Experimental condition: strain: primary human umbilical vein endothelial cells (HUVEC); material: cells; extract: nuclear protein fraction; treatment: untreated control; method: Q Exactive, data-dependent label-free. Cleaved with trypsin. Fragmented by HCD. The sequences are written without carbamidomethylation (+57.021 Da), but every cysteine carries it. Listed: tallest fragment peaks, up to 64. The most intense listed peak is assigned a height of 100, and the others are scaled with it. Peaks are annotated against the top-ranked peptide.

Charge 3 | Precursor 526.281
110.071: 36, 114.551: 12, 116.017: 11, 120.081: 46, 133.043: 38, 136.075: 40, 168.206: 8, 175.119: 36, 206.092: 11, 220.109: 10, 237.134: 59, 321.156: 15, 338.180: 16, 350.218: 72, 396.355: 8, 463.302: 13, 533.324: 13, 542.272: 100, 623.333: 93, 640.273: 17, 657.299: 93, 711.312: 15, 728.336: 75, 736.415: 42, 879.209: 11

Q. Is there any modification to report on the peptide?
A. Yes, the following: deamidation on N9.

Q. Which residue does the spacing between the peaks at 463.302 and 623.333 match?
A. Subtraction gives 160.031, which matches the residue mass of cysteine (C) with carbamidomethylation (160.031).

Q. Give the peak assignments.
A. y1 +R at 175.119 | y2 +Y at 338.180 | y4 +GF at 542.272 | y5 +N[Deamidated] at 657.299 | y6 +A at 728.336 | b2 +VH at 237.134 | b3 +L at 350.218 | b4 +L at 463.302 | b5 +C at 623.333 | b6 +L at 736.415 | y2-NH3 at 321.156 | y5-NH3 at 640.273 | y6-NH3 at 711.312 | immonium H at 110.071 | immonium F at 120.081 | immonium C(cam) at 133.043 | immonium Y at 136.075

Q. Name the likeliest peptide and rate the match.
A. VHLLCLLAN[Deamidated]GFYR
How sure: 0.99

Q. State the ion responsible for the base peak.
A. At m/z 542.272 the ion is y4, which denotes the last 4 residues (GFYR), charge 1+.

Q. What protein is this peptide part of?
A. DNA repair protein complementing XP-C cells (XPC, Q01831), residues 208 to 220.